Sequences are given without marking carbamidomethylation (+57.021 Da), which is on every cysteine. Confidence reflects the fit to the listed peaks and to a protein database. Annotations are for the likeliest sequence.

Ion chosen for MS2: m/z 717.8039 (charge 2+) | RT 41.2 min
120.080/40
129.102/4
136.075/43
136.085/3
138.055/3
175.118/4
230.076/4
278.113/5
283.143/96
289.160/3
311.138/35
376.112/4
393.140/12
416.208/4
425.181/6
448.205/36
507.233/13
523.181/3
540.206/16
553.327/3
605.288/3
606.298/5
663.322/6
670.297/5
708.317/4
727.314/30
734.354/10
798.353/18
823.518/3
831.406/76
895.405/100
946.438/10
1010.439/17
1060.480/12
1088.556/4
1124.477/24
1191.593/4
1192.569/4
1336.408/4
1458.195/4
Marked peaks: y1 +R at 175.118, y2 +N at 289.160, y4 +AM(ox) at 507.233, y5 +Y at 670.297, y6 +G at 727.314, y7 +A at 798.353, y8 +P at 895.405, y8^2 at 448.205, y9 +D at 1010.439, y10 +N at 1124.477, b2 +FY at 311.138, b3 +N at 425.181, b4 +D at 540.206, y5-CH4SO at 606.298, y6-CH4SO at 663.322, y7-CH4SO at 734.354, y8-CH4SO at 831.406, y8-CH4SO^2 at 416.208, y9-CH4SO at 946.438, y10-CH4SO at 1060.480, b4-NH3 at 523.181, a2 at 283.143, int. ND at 230.076, int. YN at 278.113, int. YND at 393.140, imm. F at 120.080, imm. Y at 136.075
Possible sequences:
- FYNDPAGYAM(ox)NR: firm
Theoretical neutral mass: 1433.6034 Da | Mass error: -7.1 ppm | Explained intensity: 93% | Protein match: E3 ubiquitin-protein ligase MYCBP2 (MYCBP2, O75592)

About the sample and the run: The material is from Homo sapiens. Enzymatic digestion was performed using trypsin. Fragmentation was carried out by HCD.